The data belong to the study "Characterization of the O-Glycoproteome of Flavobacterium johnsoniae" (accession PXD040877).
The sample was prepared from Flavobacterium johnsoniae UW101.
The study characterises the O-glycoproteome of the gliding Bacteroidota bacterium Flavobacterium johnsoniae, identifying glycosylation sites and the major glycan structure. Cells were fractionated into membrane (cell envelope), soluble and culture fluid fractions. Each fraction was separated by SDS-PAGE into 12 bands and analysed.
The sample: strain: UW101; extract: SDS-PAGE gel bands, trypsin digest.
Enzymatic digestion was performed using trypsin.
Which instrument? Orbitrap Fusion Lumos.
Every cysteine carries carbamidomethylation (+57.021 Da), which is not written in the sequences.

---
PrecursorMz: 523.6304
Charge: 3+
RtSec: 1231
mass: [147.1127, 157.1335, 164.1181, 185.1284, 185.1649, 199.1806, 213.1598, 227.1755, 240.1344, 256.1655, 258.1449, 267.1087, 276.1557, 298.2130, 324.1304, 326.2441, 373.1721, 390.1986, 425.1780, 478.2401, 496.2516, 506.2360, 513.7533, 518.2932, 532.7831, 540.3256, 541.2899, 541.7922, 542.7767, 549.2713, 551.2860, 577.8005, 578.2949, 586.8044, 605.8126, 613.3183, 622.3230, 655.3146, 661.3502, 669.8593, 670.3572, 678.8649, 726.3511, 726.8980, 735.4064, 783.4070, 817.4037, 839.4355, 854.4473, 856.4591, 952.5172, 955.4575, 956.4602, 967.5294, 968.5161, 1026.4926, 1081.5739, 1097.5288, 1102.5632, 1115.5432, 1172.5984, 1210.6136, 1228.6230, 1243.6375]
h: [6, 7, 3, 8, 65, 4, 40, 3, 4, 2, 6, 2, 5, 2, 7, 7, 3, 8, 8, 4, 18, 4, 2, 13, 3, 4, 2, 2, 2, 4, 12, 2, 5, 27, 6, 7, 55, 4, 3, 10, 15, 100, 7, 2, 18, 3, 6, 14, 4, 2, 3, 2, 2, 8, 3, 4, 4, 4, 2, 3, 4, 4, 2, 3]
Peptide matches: {"VLLAAGARPSDKNEK": 0.99}
Modified residues: none; Molecular formula: C67H117N21O22; Theoretical neutral mass: 1567.8682 Da; Explained intensity: 75%; Backbone bonds with an ion: 10 of 14; Organism: Flavobacterium johnsoniae
Annotated peaks: y1 147.1127; int. LA-CO 157.1335; int. LA 185.1284; a2 185.1649; int. LL-CO 199.1806; b2 213.1598; int. LL 227.1755; int. LAA 256.1655; y2-H2O 258.1449; y2 276.1557; int. LLA 298.2130; b3 326.2441; y3-NH3 373.1721; y3 390.1986; y4 518.2932; y10-NH3²⁺ 542.7767; y10²⁺ 551.2860; y11-H2O²⁺ 577.8005; y11-NH3²⁺ 578.2949; y11²⁺ 586.8044; y12-H2O²⁺ 613.3183; y12²⁺ 622.3230; y13-H2O²⁺ 669.8593; y13-NH3²⁺ 670.3572; y13²⁺ 678.8649; y14-NH3²⁺ 726.8980; y14²⁺ 735.4064; y7 817.4037; y11 1172.5984; y12 1243.6375